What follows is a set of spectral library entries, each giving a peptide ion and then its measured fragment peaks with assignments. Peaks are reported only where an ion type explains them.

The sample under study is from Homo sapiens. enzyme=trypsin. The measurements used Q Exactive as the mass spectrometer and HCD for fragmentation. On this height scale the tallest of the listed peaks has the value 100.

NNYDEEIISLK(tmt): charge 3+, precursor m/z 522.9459
(136.0758 : 12) = Y immonium;
(173.1284 : 20) = int. IS-CO;
(183.1129 : 2) = int. IS-H2O;
(201.0984 : 2) = a2+;
(201.1236 : 5) = int. IS;
(212.0667 : 9) = b2-NH3+;
(217.0818 : 2) = int. DE-CO;
(229.0932 : 23) = b2+;
(230.1702 : 28) = cleaved tag;
(241.0818 : 4) = int. EE-H2O;
(245.0768 : 9) = int. DE;
(250.1185 : 3) = int. NY-CO;
(251.1025 : 1) = int. YD-CO;
(259.0921 : 6) = int. EE;
(278.1133 : 3) = int. NY;
(279.0976 : 6) = int. YD;
(356.1087 : 3) = int. DEE-H2O;
(359.2489 : 3) = y1-NH3+;
(374.1196 : 9) = int. DEE;
(375.1298 : 7) = b3-NH3+;
(376.2755 : 90) = y1+;
(392.1563 : 13) = b3+;
(393.1397 : 2) = int. NYD;
(408.1402 : 5) = int. YDE;
(489.3599 : 39) = y2+;
(490.1568 : 7) = b4-NH3+;
(507.1830 : 5) = b4+;
(537.1824 : 4) = int. YDEE;
(558.3787 : 5) = y3-H2O+;
(576.3918 : 100) = y3+;
(619.2001 : 3) = b5-NH3+;
(636.2260 : 3) = b5+;
(689.4758 : 15) = y4+;
(748.2417 : 5) = b6-NH3+;
(765.2682 : 7) = b6+
Reliability: 0.99

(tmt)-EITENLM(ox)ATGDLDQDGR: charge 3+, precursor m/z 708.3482
(158.0924 : 11) = y1-NH3+;
(173.0921 : 3) = int. AT;
(175.1187 : 12) = y1+;
(215.1138 : 7) = y2-NH3+;
(226.0821 : 6) = int. EN-H2O;
(230.1701 : 19) = cleaved tag;
(232.1402 : 100) = y2+;
(244.0925 : 6) = int. EN;
(330.1421 : 4) = y3-NH3+;
(331.2176 : 9) = a1+;
(347.1670 : 6) = y3+;
(359.2123 : 32) = b1+;
(444.3021 : 5) = a2+;
(457.2152 : 3) = y4-H2O+;
(458.1987 : 8) = y4-NH3+;
(472.2964 : 29) = b2+;
(475.2257 : 46) = y4+;
(479.7143 : 3) = y9-H2O++;
(555.3337 : 8) = b3-H2O+;
(573.2272 : 3) = y5-NH3+;
(573.3447 : 23) = b3+;
(590.2534 : 13) = y5+;
(674.3926 : 9) = a4+;
(684.3773 : 7) = b4-H2O+;
(687.0087 : 11) = p-CH4SO+++;
(702.3869 : 55) = b4+;
(703.3357 : 38) = y6+;
(788.4378 : 12) = a5+;
(816.4301 : 84) = b5+;
(818.3627 : 6) = y7+;
(875.3840 : 50) = y8+;
(929.5150 : 14) = b6+;
(976.4342 : 20) = y9+;
(1047.4656 : 3) = y10+
Reliability: 0.90

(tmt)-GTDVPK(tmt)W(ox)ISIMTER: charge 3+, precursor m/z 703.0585
(158.0926 : 7) = y1-NH3+;
(175.1190 : 48) = y1+;
(230.1702 : 100) = cleaved tag;
(503.2661 : 57) = b3+;
(528.8272 : 19) = b6++;
(536.2458 : 7) = y4+;
(602.3344 : 16) = b4+;
(686.4068 : 8) = b8++;
(696.3824 : 7) = y9-NH3++;
(697.0535 : 6) = p-H2O+++;
(720.9179 : 10) = b9-H2O++;
(729.9224 : 13) = b9++;
(736.3657 : 14) = y6+;
(753.4228 : 19) = y10++;
(802.9508 : 17) = y11++;
(849.4519 : 9) = y7+;
(967.0249 : 11) = b13++;
(1033.5144 : 11) = y8-H2O+;
(1051.5214 : 7) = y8+
Reliability: 0.90

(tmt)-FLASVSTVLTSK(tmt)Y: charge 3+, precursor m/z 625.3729
(215.1391 : 5) = int. LT;
(230.1701 : 64) = cleaved tag;
(349.2434 : 4) = a1+;
(377.2387 : 20) = b1+;
(427.2867 : 17) = int. SK(tmt)-H2O;
(445.2970 : 7) = int. SK(tmt);
(462.3265 : 5) = a2+;
(490.3230 : 28) = b2+;
(528.3348 : 13) = int. TSK(tmt)-H2O;
(533.3634 : 3) = a3+;
(539.3392 : 25) = y2+;
(546.3451 : 9) = int. TSK(tmt);
(561.3597 : 55) = b3+;
(608.3607 : 3) = y3-H2O+;
(620.3990 : 5) = a4+;
(630.3810 : 56) = b4-H2O+;
(648.3918 : 100) = b4+;
(659.4299 : 5) = int. LTSK(tmt);
(709.4067 : 4) = y4-H2O+;
(719.4641 : 7) = a5+;
(727.4187 : 63) = y4+;
(729.4522 : 12) = b5-H2O+;
(747.4603 : 30) = b5+;
(816.4813 : 34) = b6-H2O+;
(822.4926 : 8) = y5-H2O+;
(834.4922 : 22) = b6+;
(840.5024 : 33) = y5+;
(907.5445 : 4) = a7+;
(917.5291 : 57) = b7-H2O+;
(935.5399 : 15) = b7+;
(939.5696 : 4) = y6+;
(1016.6003 : 7) = b8-H2O+;
(1034.6095 : 3) = b8+
Reliability: 0.99